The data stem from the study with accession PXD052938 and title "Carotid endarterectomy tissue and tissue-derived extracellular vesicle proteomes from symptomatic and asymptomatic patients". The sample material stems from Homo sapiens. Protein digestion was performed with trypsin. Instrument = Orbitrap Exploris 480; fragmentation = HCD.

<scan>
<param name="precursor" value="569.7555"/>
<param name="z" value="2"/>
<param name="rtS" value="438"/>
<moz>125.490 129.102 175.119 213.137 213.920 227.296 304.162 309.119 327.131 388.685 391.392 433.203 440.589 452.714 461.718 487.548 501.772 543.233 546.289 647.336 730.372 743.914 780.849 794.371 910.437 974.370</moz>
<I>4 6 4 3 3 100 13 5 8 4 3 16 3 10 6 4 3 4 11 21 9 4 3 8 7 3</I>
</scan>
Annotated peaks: 175.12 = y1 +R, 304.16 = y2 +E, 433.20 = y3 +E, 546.29 = y4 +I, 647.34 = y5 +T, 794.37 = y6 +M[Oxidation], 461.72 = y7++ +Q, 730.37 = y6-CH4SO, 388.69 = y6-H2O++, 452.71 = y7-H2O++, 327.13 = b3-H2O
First choice: ESQM[Oxidation]TIEER
Estimated probability: 99%
Competing matches: none
Modified residues: oxidation on M4
Monoisotopic mass: 1137.4972 Da
Precursor mass error: -0.7 ppm
Share of listed intensity explained: 41%
Backbone bonds with an ion: 7 of 8
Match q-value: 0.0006
Precursor neutral mass: 1137.496 Da
Order not fixed by the main ion series: E1-S2